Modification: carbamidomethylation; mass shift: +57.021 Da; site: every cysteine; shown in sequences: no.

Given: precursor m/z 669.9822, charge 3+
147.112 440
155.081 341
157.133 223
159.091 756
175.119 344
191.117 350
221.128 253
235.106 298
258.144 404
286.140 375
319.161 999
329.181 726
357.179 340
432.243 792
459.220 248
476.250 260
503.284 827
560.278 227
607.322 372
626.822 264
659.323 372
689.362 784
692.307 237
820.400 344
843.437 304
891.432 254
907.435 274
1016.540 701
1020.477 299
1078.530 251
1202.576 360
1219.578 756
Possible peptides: {"N(deam)GIAFMGPPSQAM(ox)WALGDK": "70%", "N(deam)GIAFMGPP(ox)SQAMWALGDK": "15%", "N(deam)GIAFM(ox)GPPSQAMWALGDK": "5%"}
These differ only in where the modification sits.
Protein's organism: Mus musculus
Interpreted peaks for the first candidate: 319.161 y3; 503.284 y5; 432.243 y4; 689.362 y6; 1219.578 y11; 159.091 imm W; 329.181 a4; 147.112 y1; 258.144 a3; 286.140 b3; 155.081 int(GP); 357.179 b4; 843.437 y8-64; 907.435 y8; 692.307 b7

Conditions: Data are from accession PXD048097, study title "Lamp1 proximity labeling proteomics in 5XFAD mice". Species of origin: Mus musculus. Proteins were cut into peptides with trypsin. Fragmentation was carried out by HCD, with Q Exactive as the instrument.